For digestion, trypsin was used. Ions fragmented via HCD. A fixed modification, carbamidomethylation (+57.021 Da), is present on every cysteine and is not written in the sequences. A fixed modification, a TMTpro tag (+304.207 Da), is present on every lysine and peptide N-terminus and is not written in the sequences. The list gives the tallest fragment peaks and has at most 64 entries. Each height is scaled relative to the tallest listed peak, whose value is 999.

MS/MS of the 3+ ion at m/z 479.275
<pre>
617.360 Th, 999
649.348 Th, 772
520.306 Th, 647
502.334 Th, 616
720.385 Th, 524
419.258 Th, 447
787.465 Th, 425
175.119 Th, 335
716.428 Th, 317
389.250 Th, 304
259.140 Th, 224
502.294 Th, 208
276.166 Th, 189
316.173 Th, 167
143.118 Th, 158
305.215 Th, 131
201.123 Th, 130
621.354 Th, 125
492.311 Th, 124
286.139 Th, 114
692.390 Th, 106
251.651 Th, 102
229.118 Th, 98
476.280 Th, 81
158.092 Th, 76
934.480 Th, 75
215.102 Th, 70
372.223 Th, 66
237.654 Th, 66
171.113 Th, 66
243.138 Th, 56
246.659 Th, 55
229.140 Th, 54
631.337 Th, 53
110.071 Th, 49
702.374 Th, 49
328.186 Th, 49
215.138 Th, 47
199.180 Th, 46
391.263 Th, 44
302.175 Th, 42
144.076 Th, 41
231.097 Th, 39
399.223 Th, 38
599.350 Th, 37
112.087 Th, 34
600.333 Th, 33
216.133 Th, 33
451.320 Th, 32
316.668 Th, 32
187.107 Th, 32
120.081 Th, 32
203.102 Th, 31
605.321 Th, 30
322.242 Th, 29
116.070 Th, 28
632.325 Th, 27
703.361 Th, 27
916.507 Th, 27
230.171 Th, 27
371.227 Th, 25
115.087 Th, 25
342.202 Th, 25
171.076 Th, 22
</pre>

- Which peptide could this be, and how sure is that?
  1. NTEAVDLITR - 99%

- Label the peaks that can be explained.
  - y5, 617.360
- b3, 649.348
- b2, 520.306
- y4, 502.334
- b4, 720.385
- b1, 419.258
- y7, 787.465
- y1, 175.119
- y6, 716.428
- y3, 389.250
- y2-NH3, 259.140
- b2-H2O, 502.294
- y2, 276.166
- int AV-CO, 143.118
- whole tag, 305.215
- int DL-CO, 201.123
- a3, 621.354
- a2, 492.311
- int AVD, 286.139
- a4, 692.390
- int DL, 229.118
- y1-NH3, 158.092
- b6, 934.480
- int VD, 215.102
- y3-NH3, 372.223
- int AV, 171.113
- b3-H2O, 631.337
- b4-H2O, 702.374
- int VDL, 328.186
- int IT, 215.138
- a1, 391.263
- int TE, 231.097
- int AVDL, 399.223
- y5-H2O, 599.350
- immonium R-NH3, 112.087
- y5-NH3, 600.333
- int VD-CO, 187.107
- int TE-CO, 203.102
- b3-NH3, 632.325
- b4-NH3, 703.361
- y8, 916.507
- int DLI, 342.202

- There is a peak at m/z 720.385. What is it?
  Peak m/z 720.385 -> b4: the first 4 residues (NTEA), charge 1+.